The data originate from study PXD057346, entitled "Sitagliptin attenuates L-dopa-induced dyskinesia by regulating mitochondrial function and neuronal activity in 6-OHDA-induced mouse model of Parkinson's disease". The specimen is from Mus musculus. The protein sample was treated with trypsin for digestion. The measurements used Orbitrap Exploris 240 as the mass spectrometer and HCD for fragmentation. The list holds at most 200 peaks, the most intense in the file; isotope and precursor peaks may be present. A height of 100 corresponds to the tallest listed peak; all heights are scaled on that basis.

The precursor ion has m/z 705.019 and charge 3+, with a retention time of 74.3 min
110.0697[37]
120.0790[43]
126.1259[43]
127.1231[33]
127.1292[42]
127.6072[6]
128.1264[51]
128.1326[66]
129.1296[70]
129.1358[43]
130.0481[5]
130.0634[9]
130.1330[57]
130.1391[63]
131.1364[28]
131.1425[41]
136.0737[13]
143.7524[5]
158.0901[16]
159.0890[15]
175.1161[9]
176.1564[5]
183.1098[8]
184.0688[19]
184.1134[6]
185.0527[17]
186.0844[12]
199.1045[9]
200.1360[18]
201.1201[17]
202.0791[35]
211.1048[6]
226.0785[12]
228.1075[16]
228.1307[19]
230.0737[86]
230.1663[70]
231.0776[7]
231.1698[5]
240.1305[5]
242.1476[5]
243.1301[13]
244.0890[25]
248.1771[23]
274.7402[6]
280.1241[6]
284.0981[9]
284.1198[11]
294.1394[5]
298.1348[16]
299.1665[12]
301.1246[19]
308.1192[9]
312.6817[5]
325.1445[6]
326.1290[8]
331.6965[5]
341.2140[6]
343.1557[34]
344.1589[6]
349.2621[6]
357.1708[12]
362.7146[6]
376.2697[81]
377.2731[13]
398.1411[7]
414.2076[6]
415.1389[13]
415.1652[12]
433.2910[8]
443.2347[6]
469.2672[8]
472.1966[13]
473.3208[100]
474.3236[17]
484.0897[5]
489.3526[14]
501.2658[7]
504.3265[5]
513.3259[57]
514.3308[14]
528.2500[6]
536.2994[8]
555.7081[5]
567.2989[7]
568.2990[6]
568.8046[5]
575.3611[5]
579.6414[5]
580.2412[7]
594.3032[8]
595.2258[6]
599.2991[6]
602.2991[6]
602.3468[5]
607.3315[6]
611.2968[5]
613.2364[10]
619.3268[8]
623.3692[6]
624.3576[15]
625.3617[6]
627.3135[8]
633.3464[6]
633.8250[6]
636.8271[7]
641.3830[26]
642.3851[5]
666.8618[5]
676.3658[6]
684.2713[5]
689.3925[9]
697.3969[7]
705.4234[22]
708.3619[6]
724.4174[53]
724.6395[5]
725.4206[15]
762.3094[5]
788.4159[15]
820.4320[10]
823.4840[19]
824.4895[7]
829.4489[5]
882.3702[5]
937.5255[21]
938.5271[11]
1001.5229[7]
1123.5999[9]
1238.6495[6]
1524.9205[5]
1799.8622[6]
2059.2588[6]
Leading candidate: NDIENILNWNVM[+15.9949]QHK[+229.1629]
ID confidence: 0.99
Modified residues: oxidation on M12 and a TMT 6/10/11-plex tag on K15
Bond coverage: 9 of 14
From protein: Cytoplasmic aconitate hydratase (Aco1, P28271)
Position in protein: 58-72
Organism: Mus musculus
Measured neutral mass: 2112.035 Da
Fragment annotation: 230.0737 b2, 376.2697 y1, 230.1663 tag ion, 129.1296 tag reporter, 128.1326 tag reporter, 130.1391 tag reporter, 513.3259 y2, 130.1330 tag reporter, 724.4174 y4-CH4SO, 128.1264 tag reporter, 126.1259 tag reporter, 129.1358 tag reporter, 127.1292 tag reporter, 131.1425 tag reporter, 110.0697 immonium H, 202.0791 a2, 343.1557 b3, 127.1231 tag reporter, 131.1364 tag reporter, 641.3830 y3, 937.5255 y6-CH4SO, 823.4840 y5-CH4SO, 788.4159 y4, 725.4206 y4-CH4SO M+1, 159.0890 immonium W, 624.3576 y3-NH3, 514.3308 y2 M+1, 472.1966 b4, 377.2731 y1 M+1, 357.1708 internal IEN, 415.1652 internal NWN, 938.5271 y6-CH4SO M+1, 1123.5999 y7-CH4SO, 594.3032 y7 2+, 326.1290 b3-NH3, 469.2672 y6-CH4SO 2+, 824.4895 y5-CH4SO M+1, 501.2658 y6 2+, 1001.5229 y6, 231.0776 b2 M+1, 625.3617 y3-NH3 M+1, 414.2076 internal LNW, 341.2140 internal NIL, 623.3692 y3-H2O, 325.1445 b3-H2O, 528.2500 internal LNWN, 344.1589 b3 M+1, 312.6817 y3-NH3 2+, 642.3851 y3 M+1, 231.1698 tag ion M+1